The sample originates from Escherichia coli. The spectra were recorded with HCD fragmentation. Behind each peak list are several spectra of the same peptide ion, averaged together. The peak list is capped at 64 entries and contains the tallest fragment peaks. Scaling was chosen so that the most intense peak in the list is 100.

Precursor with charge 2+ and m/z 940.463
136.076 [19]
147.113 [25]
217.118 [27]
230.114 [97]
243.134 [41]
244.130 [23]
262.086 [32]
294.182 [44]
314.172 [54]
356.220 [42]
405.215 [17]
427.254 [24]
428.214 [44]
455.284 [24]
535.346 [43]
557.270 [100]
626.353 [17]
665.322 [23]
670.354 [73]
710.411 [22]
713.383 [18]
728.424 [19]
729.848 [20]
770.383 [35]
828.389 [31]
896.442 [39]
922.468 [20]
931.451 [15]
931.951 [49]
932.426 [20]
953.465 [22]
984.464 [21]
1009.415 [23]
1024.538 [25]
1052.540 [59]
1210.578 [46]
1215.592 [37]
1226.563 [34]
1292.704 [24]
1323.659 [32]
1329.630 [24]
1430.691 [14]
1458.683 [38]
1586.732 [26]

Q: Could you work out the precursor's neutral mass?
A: By the relation M = (m/z − 1.00728) × 2, M is 1878.911 Da.

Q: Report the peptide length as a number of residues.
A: A total of 16 residues.

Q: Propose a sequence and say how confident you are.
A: VARDDLPEGVYNEQFK
Probability: 99%

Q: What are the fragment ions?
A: 147.113 (y1); 294.182 (y2); 665.322 (y5); 828.389 (y6); 984.464 (y8); 1210.578 (y10); 1323.659 (y11); 557.270 (b5); 670.354 (b6); 896.442 (b8); 953.465 (b9); 1052.540 (b10); 1215.592 (b11); 1329.630 (b12); 1458.683 (b13); 729.848 (b13(2+)); 1586.732 (b14); 405.215 (y3-17); 1024.538 (a10); 1430.691 (a13); 931.451 (precursor-18(2+)); 931.951 (precursor-17(2+)); 136.076 (imm Y)

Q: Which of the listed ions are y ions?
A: y1, y2, y5, y6, y8, y10 and y11.

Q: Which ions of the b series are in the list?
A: b5, b6, b8, b9, b10, b11, b12, b13 and b14.

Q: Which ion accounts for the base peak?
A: The identity of the m/z 557.270 peak is b5: the first 5 residues (VARDD), charge 1+.

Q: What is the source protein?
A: Lysine--tRNA ligase (lysS, P0A8N3), residues 99 to 114.